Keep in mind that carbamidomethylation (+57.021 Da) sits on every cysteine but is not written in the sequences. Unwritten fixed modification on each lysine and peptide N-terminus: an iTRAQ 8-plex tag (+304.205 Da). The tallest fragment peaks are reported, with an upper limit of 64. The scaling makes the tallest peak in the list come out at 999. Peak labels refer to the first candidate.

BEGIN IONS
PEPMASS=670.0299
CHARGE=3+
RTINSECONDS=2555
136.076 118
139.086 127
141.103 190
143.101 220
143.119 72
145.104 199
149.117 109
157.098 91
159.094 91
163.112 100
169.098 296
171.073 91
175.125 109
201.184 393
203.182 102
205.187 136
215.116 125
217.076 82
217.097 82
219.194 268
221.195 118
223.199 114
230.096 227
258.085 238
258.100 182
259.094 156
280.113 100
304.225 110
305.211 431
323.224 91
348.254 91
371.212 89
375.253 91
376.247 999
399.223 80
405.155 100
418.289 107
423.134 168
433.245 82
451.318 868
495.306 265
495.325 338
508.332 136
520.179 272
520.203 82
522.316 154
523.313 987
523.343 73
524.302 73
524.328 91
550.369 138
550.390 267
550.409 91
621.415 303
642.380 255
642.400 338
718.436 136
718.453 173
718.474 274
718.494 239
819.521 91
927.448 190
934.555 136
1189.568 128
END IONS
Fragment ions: [(451.318, "y1 +K"), (550.390, "y2 +V"), (621.415, "y3 +A"), (718.474, "y4 +P"), (819.521, "y5 +T"), (934.555, "y6 +D"), (376.247, "b1 +A"), (523.313, "b2 +F"), (1189.568, "b7"), (348.254, "a1"), (495.325, "a2"), (642.400, "a3"), (405.155, "internal-FPC"), (423.134, "internal-CFD"), (305.211, "intact tag")]
Top hit: AFFPCFDTPAVK (prob. 0.99)
Precursor error: -3.5 ppm; Explained intensity: 44%; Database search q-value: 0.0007; From protein: Peptidase M1 leukotriene A4 hydrolase/aminopeptidase C-terminal domain-containing protein (RNPEP, A0ABI7YND1); Organism: Felis catus; Residues whose order the peaks leave open: F3-F6

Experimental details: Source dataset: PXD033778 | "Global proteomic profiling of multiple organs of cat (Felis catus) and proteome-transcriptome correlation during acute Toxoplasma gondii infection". Taxon: Felis catus. The sample: time: 7 days post-infection. The proteins underwent trypsin digestion. The mass spectrometer was TripleTOF 5600.